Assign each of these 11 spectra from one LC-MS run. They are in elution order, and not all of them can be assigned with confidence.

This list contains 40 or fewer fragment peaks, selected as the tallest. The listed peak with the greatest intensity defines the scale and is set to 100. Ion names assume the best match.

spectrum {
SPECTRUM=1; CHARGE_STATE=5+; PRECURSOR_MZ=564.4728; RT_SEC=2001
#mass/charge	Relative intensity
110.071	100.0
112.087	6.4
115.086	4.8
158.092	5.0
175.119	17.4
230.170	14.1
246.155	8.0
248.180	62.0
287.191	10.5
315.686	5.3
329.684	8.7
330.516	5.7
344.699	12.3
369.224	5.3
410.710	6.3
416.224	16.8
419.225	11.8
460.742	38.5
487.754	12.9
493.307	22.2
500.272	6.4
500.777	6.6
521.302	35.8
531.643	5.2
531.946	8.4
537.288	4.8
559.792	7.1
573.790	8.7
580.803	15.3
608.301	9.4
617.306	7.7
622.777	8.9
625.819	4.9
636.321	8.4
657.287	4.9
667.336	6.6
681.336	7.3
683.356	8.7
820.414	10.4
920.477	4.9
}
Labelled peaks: 175.119 [y1]; 416.224 [y4]; 419.225 [y7^2]; 487.754 [y8^2]; 537.288 [y9^2]; 580.803 [y10^2]; 344.699 [b4^2]; 622.777 [b8^2]; 158.092 [y1-NH3]; 683.356 [y6-NH3]; 820.414 [y7-NH3]; 410.710 [y7-NH3^2]; 636.321 [y11-NH3^2]; 920.477 [b6-H3PO4]; 460.742 [b6-H3PO4^2]; 573.790 [b8-H3PO4^2]; 617.306 [b9-H3PO4^2]; 657.287 [b9-H2O^2]; 681.336 [b10-H3PO4^2]; 110.071 [imm(H)]; 112.087 [imm(R-NH3)]; 230.170 [tag ion]
Peptide matches: {"(+229.16)-TSNRYS(+79.97)PESQAQSVHHQRPGSR": 0.95}
Chemical formula: C110[13C]4H182N40[15N]O41P; Share of listed intensity explained: 60%; Stretches of unproven order: T1-R4, Y5-E8, S9-Q12, H16-R18, P19-S21

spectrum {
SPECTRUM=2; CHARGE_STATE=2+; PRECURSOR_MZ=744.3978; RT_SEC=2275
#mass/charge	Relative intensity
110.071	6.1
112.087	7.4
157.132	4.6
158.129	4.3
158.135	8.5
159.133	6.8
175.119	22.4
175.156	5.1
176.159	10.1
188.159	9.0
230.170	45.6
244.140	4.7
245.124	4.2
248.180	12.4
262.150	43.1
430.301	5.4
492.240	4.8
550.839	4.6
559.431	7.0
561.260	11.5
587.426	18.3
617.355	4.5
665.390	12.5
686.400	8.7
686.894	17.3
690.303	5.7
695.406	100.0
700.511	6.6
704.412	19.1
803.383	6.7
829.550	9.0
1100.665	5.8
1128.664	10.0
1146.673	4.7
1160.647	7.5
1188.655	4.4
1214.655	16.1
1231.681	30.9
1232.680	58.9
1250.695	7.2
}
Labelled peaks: 175.119 [y1]; 262.150 [y2]; 492.240 [y4]; 587.426 [b1]; 700.511 [b2]; 829.550 [b3]; 244.140 [y2-H2O]; 245.124 [y2-NH3]; 561.260 [y5-H3PO4]; 690.303 [y6-H3PO4]; 803.383 [y7-H3PO4]; 1128.664 [b6-H3PO4]; 559.431 [a1]; 695.406 [parent-H3PO4^2]; 112.087 [imm(R-NH3)]; 230.170 [tag ion]
Peptide matches: {"(+229.16)-K(+229.16)LES(+79.97)TESR": 0.95}
Chemical formula: C54[13C]8H109N14[15N]2O23P; Share of listed intensity explained: 53%; Stretches of unproven order: T5-E6

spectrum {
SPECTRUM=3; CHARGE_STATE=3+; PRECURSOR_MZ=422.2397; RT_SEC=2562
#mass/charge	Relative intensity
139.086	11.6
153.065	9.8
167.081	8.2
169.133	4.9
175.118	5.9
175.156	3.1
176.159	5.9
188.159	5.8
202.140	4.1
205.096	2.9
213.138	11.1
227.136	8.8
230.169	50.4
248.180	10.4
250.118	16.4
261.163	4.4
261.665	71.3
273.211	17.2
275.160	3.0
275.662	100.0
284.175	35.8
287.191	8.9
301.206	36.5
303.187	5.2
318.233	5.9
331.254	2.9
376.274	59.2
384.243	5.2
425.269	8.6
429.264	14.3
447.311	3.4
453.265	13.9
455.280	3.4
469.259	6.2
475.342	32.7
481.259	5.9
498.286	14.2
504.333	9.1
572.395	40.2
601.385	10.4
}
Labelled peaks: 376.274 [y1]; 475.342 [y2]; 572.395 [y3]; 301.206 [b1]; 429.264 [b2]; 498.286 [b3-H3PO4]; 273.211 [a1]; 230.169 [tag ion]
Peptide matches: {"(+229.16)-AQS(+79.97)PPVK(+229.16)": 0.99}
Chemical formula: C48[13C]8H96N11[15N]2O17P; Share of listed intensity explained: 39%; Stretches of unproven order: S3-P4

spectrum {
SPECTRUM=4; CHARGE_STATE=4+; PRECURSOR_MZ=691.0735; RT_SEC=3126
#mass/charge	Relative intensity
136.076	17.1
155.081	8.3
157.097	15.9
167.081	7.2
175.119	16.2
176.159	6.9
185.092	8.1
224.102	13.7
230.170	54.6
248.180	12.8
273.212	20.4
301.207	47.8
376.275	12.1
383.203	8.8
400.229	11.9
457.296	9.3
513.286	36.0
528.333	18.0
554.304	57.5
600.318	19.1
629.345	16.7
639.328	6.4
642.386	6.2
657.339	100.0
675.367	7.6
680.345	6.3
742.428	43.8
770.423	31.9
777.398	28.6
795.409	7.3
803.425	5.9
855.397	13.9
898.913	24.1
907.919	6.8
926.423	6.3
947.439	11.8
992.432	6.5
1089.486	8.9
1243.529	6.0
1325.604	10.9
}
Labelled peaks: 175.119 [y1]; 400.229 [y4]; 554.304 [y6]; 301.207 [b1]; 513.286 [b3]; 600.318 [b4]; 657.339 [b5]; 770.423 [b6]; 383.203 [y4-NH3]; 680.345 [y8-H3PO4]; 777.398 [y9-H3PO4]; 1325.604 [y14-H3PO4]; 855.397 [y19-H3PO4^2]; 898.913 [y20-H3PO4^2]; 947.439 [y21-H3PO4^2]; 639.328 [b5-H2O]; 273.212 [a1]; 629.345 [a5]; 742.428 [a6]; 155.081 [internal PG]; 157.097 [internal PS-CO]; 167.081 [internal PS-H2O]; 185.092 [internal PS]; 136.076 [imm(Y)]; 230.170 [tag ion]
Peptide matches: {"(+229.16)-APDSGLPSGGGGRPGC(+57.02)AYPGS(+79.97)PGPGAR": 0.99}
Chemical formula: C110[13C]4H179N35[15N]O40PS; Share of listed intensity explained: 82%; Stretches of unproven order: P2-D3, P7-S21, P22-G23, P24-A26

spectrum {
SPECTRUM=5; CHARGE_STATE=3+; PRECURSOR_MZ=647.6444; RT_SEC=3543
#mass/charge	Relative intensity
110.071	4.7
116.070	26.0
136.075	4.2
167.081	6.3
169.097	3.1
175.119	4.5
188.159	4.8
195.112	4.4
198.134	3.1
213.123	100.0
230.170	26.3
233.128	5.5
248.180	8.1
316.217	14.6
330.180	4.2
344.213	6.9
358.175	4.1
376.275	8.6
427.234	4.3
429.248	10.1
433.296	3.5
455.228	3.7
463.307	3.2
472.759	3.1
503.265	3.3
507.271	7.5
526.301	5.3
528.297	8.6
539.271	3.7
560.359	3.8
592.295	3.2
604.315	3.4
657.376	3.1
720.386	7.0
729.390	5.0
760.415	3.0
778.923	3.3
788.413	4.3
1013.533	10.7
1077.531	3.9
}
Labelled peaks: 116.070 [y1]; 213.123 [y2]; 344.213 [b1]; 592.295 [b3]; 195.112 [y2-H2O]; 528.297 [b3-CH4SO]; 788.413 [b5-CH4SO]; 1077.531 [b7-H3PO4]; 539.271 [b7-H3PO4^2]; 316.217 [a1]; 358.175 [internal PPY]; 455.228 [internal PPPY]; 136.075 [imm(Y)]; 230.170 [tag ion]
Peptide matches: {"(+229.16)-NM(+15.99)TPYRS(+79.97)PPPYVPP": 0.80}

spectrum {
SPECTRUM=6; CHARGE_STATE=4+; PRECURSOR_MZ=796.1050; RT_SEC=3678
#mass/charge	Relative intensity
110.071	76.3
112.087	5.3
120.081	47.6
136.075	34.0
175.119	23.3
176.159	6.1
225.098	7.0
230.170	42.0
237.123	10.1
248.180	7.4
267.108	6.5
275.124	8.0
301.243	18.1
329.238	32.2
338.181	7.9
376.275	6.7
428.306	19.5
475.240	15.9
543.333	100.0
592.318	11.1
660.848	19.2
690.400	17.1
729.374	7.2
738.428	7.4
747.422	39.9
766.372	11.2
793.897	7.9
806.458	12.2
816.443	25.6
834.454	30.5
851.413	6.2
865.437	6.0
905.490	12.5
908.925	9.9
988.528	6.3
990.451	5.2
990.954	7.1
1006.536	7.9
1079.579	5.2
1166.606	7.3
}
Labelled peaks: 175.119 [y1]; 338.181 [y2]; 475.240 [y3]; 329.238 [b1]; 428.306 [b2]; 543.333 [b3]; 690.400 [b4]; 747.422 [b5]; 834.454 [b6]; 905.490 [b7]; 1006.536 [b8]; 816.443 [b6-H2O]; 988.528 [b8-H2O]; 301.243 [a1]; 806.458 [a6]; 267.108 [internal EH]; 275.124 [internal HH]; 110.071 [imm(H)]; 112.087 [imm(R-NH3)]; 120.081 [imm(F)]; 136.075 [imm(Y)]; 230.170 [tag ion]
Peptide matches: {"(+229.16)-VVDFGSATYDDEHHS(+79.97)TLVS(+79.97)TRHYR": 0.15, "(+229.16)-VVDFGSATY(+79.97)DDEHHSTLVS(+79.97)TRHYR": 0.10, "(+229.16)-VVDFGSATY(+79.97)DDEHHS(+79.97)TLVSTRHYR": 0.10, "(+229.16)-VVDFGSATYDDEHHST(+79.97)LVS(+79.97)TRHYR": 0.10}

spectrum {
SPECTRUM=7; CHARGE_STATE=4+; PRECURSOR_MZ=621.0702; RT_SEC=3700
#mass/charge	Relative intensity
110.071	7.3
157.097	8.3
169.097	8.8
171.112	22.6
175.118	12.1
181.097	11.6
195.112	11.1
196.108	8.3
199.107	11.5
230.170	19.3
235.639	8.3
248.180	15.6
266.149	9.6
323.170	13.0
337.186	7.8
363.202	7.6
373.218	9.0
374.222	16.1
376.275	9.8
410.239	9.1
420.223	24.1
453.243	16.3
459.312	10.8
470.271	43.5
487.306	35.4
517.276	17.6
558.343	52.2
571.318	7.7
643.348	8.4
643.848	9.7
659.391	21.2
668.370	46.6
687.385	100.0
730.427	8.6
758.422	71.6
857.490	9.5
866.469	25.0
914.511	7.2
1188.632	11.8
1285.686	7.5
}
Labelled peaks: 175.118 [y1]; 373.218 [y3]; 470.271 [y4]; 235.639 [y4^2]; 571.318 [y5]; 668.370 [y6]; 866.469 [y8]; 374.222 [b2]; 487.306 [b3]; 558.343 [b4]; 687.385 [b5]; 758.422 [b6]; 857.490 [b7]; 914.511 [b8]; 453.243 [y4-NH3]; 1188.632 [y12-H3PO4]; 1285.686 [y13-H3PO4]; 643.348 [y13-H3PO4^2]; 459.312 [a3]; 659.391 [a5]; 730.427 [a6]; 157.097 [internal VG]; 169.097 [internal PA]; 171.112 [internal AV]; 181.097 [internal PT-H2O]; 195.112 [internal PP]; 199.107 [internal PT]; 266.149 [internal PPA]; 337.186 [internal PPAA]; 363.202 [internal PPPA]; 230.170 [tag ion]; 643.848 [y13-H3PO4^2+i]
Peptide matches: {"(+229.16)-GSLAEAVGSPPPAAT(+79.97)PTPTPPTR": 0.90, "(+229.16)-GSLAEAVGS(+79.97)PPPAATPTPTPPTR": 0.10}
Chemical formula: C103[13C]4H175N27[15N]O37P; Share of listed intensity explained: 86%; Stretches of unproven order: G1-S2, S9-T15, P16-T17, P21-T22

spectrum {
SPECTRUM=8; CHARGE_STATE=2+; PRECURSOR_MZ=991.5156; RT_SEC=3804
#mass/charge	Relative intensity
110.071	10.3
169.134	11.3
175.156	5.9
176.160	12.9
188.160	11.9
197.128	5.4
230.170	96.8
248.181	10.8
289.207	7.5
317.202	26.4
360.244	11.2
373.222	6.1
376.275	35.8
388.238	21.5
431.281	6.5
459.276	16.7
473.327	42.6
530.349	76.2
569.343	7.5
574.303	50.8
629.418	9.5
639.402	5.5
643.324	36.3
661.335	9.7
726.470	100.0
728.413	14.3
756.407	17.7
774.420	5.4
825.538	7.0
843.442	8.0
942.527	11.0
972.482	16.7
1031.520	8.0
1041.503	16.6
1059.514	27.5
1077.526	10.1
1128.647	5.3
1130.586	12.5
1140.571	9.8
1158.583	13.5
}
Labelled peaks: 376.275 [y1]; 473.327 [y2]; 530.349 [y3]; 629.418 [y4]; 726.470 [y5]; 825.538 [y6]; 317.202 [b1]; 388.238 [b2]; 459.276 [b3]; 574.303 [b4]; 661.335 [b5]; 774.420 [b6]; 643.324 [b5-H2O]; 756.407 [b6-H2O]; 843.442 [b7-H3PO4]; 972.482 [b8-H3PO4]; 1059.514 [b9-H3PO4]; 1158.583 [b10-H3PO4]; 289.207 [a1]; 360.244 [a2]; 431.281 [a3]; 942.527 [parent-H3PO4^2]; 169.134 [internal VP-CO]; 197.128 [internal VP]; 230.170 [tag ion]
Peptide matches: {"(+229.16)-SAADSIS(+79.97)ESVPVGPK(+229.16)": 0.65, "(+229.16)-SAADSISES(+79.97)VPVGPK(+229.16)": 0.30, "(+229.16)-SAADS(+79.97)ISESVPVGPK(+229.16)": 0.05}

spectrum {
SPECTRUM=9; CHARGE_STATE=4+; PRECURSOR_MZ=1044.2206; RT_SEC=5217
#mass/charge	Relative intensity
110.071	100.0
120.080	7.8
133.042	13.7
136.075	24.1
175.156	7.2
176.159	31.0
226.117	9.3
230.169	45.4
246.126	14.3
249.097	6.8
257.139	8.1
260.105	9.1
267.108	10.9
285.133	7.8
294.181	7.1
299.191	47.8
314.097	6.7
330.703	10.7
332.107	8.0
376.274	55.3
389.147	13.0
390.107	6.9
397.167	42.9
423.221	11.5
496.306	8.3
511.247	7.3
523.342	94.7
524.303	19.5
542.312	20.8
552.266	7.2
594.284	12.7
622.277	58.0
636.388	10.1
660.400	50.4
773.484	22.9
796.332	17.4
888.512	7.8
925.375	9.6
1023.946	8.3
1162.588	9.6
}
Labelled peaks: 376.274 [y1]; 523.342 [y2]; 660.400 [y3]; 330.703 [y3^2]; 773.484 [y4]; 888.512 [y5]; 1162.588 [y7]; 397.167 [b1]; 622.277 [b3]; 524.303 [b3-H3PO4]; 594.284 [a3]; 226.117 [internal PQ]; 249.097 [internal EH-H2O]; 257.139 [internal HF-CO]; 260.105 [internal VC(+57.02)]; 267.108 [internal EH]; 285.133 [internal HF]; 294.181 [internal PPV]; 314.097 [internal DDT-H2O]; 332.107 [internal DDT]; 389.147 [internal C(+57.02)LD]; 390.107 [internal NC(+57.02)D]; 423.221 [internal PPVE]; 552.266 [internal PPVEE]; 110.071 [imm(H)]; 120.080 [imm(F)]; 133.042 [imm(C(cam))]; 136.075 [imm(Y)]; 230.169 [tag ion]
Peptide matches: {"(+229.16)-S(+79.97)PQPPVEEEDEHFDDTVVC(+57.02)LDTYNC(+57.02)DLHFK(+229.16)": 0.90}
Chemical formula: C173[13C]8H268N41[15N]2O64PS2; Share of listed intensity explained: 79%; Stretches of unproven order: P2-Q3, P4-Y23, N24-C25

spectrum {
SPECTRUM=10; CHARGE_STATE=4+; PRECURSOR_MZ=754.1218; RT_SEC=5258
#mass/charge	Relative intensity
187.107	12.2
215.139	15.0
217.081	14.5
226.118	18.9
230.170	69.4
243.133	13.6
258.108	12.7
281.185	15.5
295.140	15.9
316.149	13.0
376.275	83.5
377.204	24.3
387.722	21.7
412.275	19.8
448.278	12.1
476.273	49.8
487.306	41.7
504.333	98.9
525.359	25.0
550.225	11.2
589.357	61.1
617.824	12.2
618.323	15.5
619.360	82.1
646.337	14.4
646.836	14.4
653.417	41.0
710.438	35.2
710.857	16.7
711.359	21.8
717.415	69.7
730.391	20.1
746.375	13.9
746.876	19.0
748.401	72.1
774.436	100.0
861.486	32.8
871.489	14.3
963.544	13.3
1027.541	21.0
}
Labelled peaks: 376.275 [y1]; 504.333 [y2]; 619.360 [y3]; 748.401 [y4]; 861.486 [y5]; 377.204 [b1]; 476.273 [b2]; 589.357 [b3]; 717.415 [b4]; 774.436 [b5]; 871.489 [b6]; 487.306 [y2-NH3]; 730.391 [y4-H2O]; 412.275 [b2-CH4SO]; 525.359 [b3-CH4SO]; 653.417 [b4-CH4SO]; 710.438 [b5-CH4SO]; 1027.541 [b8-H3PO4]; 448.278 [a2]; 215.139 [internal LE-CO]; 217.081 [internal TD]; 226.118 [internal PQ]; 243.133 [internal LE]; 258.108 [internal GEA]; 316.149 [internal VTD]; 230.170 [tag ion]
Peptide matches: {"(+229.16)-M(+15.99)VIQGPSS(+79.97)PQGEAMVTDVLEDQK(+229.16)": 0.80, "(+229.16)-M(+15.99)VIQGPS(+79.97)SPQGEAMVTDVLEDQK(+229.16)": 0.20}

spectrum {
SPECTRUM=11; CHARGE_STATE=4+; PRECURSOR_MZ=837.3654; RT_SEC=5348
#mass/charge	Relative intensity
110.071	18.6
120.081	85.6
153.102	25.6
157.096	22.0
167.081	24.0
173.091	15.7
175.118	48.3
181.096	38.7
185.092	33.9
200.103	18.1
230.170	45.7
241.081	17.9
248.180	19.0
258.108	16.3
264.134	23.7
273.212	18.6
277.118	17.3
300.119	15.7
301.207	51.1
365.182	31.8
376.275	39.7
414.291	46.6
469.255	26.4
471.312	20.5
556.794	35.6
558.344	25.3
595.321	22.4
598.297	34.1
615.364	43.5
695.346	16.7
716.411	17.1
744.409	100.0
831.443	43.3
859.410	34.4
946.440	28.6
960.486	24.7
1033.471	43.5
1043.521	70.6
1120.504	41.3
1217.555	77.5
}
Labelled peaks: 175.118 [y1]; 469.255 [y3]; 598.297 [y4]; 859.410 [y7]; 946.440 [y8]; 1033.471 [y9]; 1120.504 [y10]; 1217.555 [y11]; 301.207 [b1]; 414.291 [b2]; 471.312 [b3]; 558.344 [b4]; 615.364 [b5]; 744.409 [b6]; 831.443 [b7]; 960.486 [b8]; 1043.521 [b9-H3PO4]; 273.212 [a1]; 716.411 [a6]; 157.096 [internal PS-CO]; 167.081 [internal PS-H2O]; 173.091 [internal TA]; 185.092 [internal PS]; 200.103 [internal AQ]; 258.108 [internal QE]; 277.118 [internal FE]; 120.081 [imm(F)]; 230.170 [tag ion]
Peptide matches: {"(+229.16)-AIGSGESET(+79.97)PPST(+79.97)PTAQEPSSSGGFEFFR": 0.60, "(+229.16)-AIGSGESET(+79.97)PPS(+79.97)TPTAQEPSSSGGFEFFR": 0.20, "(+229.16)-AIGSGESET(+79.97)PPSTPT(+79.97)AQEPSSSGGFEFFR": 0.10}

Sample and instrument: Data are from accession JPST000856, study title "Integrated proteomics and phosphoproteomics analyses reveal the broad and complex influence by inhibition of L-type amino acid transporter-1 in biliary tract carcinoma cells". Source species: Homo sapiens. Enzyme used for proteolysis: trypsin. Instrument for these spectra: Q Exactive.